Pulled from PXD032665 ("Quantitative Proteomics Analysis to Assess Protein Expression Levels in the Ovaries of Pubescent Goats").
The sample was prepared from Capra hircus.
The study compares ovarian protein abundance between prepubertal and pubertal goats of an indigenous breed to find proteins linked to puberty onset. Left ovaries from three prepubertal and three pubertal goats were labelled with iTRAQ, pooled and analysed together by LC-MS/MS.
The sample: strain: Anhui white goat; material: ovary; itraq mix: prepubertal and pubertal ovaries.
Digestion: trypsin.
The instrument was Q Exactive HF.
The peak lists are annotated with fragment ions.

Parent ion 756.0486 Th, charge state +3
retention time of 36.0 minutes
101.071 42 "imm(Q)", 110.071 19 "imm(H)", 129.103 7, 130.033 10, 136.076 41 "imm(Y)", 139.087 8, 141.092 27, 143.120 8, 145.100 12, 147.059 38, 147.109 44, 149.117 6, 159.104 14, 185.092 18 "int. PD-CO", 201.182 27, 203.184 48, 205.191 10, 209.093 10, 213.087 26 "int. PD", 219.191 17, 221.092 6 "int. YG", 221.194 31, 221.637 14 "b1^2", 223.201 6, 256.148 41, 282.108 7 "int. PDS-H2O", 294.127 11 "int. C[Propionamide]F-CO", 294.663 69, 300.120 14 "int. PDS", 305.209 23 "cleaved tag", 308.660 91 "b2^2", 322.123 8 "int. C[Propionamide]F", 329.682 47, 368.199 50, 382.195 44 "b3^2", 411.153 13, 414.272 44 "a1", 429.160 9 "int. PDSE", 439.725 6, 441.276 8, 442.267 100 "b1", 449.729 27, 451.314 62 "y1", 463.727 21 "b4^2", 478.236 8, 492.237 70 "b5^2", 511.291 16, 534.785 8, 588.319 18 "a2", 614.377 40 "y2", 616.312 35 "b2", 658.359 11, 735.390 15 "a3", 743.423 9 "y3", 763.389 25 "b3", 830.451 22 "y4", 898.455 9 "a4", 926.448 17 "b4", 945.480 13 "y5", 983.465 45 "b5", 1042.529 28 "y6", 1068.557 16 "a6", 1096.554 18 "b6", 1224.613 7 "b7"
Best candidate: [iTRAQ8plex]-HC[Propionamide]FYGLQPDSEYK[iTRAQ8plex]
Chance of being right: 90%
Mods: an iTRAQ 8-plex tag on the N-terminus, propionamide on C2 and an iTRAQ 8-plex tag on K13; Molecular formula: C89[13C]14H152N24[15N]2O29S; Monoisotopic mass: 2265.1350 Da; Mass error: -4.8 ppm; Cleavages seen: 12 of 12; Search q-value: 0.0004; Measured neutral mass: 2265.124 Da